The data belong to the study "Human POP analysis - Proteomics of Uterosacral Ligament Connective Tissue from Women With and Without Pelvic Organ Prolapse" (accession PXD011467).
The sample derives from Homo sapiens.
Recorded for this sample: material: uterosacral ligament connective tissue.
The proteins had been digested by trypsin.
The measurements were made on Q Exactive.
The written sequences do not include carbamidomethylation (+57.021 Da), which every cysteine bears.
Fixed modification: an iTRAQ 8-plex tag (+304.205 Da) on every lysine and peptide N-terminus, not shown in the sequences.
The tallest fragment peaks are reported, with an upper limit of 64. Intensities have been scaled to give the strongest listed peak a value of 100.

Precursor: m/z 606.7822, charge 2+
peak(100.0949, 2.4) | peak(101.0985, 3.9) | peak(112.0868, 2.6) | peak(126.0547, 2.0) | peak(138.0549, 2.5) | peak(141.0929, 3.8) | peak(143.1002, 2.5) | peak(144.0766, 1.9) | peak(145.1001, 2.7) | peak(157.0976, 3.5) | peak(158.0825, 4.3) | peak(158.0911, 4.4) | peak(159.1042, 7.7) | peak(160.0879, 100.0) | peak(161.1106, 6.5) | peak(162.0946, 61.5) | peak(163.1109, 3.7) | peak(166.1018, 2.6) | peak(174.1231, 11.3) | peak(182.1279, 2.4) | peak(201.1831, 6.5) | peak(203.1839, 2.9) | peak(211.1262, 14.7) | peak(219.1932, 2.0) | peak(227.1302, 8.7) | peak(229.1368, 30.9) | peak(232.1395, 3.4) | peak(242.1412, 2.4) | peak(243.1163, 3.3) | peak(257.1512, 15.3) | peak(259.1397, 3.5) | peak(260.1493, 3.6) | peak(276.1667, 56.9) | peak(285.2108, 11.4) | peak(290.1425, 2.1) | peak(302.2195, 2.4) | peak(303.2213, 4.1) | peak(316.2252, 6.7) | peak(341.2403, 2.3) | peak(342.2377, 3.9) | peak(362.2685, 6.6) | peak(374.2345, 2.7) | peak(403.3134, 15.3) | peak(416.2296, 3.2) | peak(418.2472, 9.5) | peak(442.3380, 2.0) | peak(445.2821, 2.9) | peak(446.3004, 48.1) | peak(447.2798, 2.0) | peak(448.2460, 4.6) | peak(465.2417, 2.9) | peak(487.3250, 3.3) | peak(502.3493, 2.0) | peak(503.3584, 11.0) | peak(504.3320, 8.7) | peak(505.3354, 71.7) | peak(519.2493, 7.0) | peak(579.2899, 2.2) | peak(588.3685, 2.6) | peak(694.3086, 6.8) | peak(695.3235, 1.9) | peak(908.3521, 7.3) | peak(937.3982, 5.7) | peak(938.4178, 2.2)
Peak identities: immonium R-NH3 at 112.09; y1-NH3 at 158.09; y2-NH3 at 259.14; y2 at 276.17; b1 at 465.24; y4 at 519.25; b2 at 579.29; b3 at 694.31; b5 at 937.40
Proposed peptide: CNDQDTR (90%)
Modified residues: only the fixed ones
Elemental formula: C39[13C]7H77N16[15N]O19S
Mass error: -0.7 ppm
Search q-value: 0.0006
Protein match: Fibronectin (FN1, P02751)
Location: 231-237
Taxon: Homo sapiens